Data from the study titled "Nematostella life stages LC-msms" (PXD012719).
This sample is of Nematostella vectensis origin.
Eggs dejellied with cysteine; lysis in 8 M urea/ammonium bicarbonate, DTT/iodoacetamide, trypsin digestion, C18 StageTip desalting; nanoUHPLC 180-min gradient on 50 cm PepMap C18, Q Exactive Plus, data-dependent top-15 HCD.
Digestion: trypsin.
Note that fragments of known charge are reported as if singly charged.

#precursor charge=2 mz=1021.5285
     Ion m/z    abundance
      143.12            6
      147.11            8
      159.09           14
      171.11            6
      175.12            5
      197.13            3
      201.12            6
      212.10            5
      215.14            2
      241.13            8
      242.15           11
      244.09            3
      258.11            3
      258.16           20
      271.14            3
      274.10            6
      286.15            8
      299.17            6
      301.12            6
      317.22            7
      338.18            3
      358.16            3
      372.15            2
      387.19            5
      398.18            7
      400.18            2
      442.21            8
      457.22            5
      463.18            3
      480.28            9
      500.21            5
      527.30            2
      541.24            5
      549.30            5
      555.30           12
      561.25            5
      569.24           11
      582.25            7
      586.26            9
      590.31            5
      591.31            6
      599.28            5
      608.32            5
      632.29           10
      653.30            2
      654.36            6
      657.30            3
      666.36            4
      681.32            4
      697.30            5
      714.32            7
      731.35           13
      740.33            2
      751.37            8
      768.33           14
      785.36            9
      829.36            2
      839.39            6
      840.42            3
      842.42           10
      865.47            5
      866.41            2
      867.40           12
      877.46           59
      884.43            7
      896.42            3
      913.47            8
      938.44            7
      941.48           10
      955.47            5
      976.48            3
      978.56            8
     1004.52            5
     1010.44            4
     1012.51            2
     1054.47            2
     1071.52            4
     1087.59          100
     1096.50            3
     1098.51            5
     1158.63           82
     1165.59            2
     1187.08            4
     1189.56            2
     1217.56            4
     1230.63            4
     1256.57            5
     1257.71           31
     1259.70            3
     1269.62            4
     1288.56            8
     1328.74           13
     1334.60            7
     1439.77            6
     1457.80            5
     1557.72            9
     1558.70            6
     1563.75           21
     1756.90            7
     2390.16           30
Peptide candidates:
- WVGNEQAVAPLPNWYAVK [confident, 99%]
Modified residues: none; Elemental formula: C97H140N24O25; Precursor error: +0.1 ppm; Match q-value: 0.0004; Source protein: alpha-L-fucosidase (NEMVEDRAFT_v1g203311, A7RWS4); Residues: 231-248; Precursor neutral mass: 2041.042 Da; Order taken from the database: W1-V2, G3-N4, P10-L11, P12-N13, A16-V17
Peak identities: {"147.11": "y1", "317.22": "y3", "480.28": "y4", "666.36": "y5", "877.46": "y7", "1087.59": "y9", "1158.63": "y10", "1257.71": "y11", "1328.74": "y12", "1756.90": "y16", "286.15": "b2", "457.22": "b4", "586.26": "b5", "714.32": "b6", "785.36": "b7", "884.43": "b8", "955.47": "b9", "1165.59": "b11", "1439.77": "y13-NH3", "569.24": "b5-NH3", "697.30": "b6-NH3", "768.33": "b7-NH3", "866.41": "b8-H2O", "867.40": "b8-NH3", "938.44": "b9-NH3", "258.16": "a2", "143.12": "internal-AV-CO", "171.11": "internal-AV", "212.10": "internal-PN", "242.15": "internal-AVA", "244.09": "internal-NE", "258.11": "internal-EQ", "271.14": "internal-VGN", "299.17": "internal-QAV", "301.12": "internal-GNE", "372.15": "internal-NEQ", "398.18": "internal-PNW", "400.18": "internal-VGNE", "561.25": "internal-PNWY", "608.32": "internal-PLPNW", "632.29": "internal-PNWYA", "731.35": "internal-PNWYAV", "159.09": "immonium W"}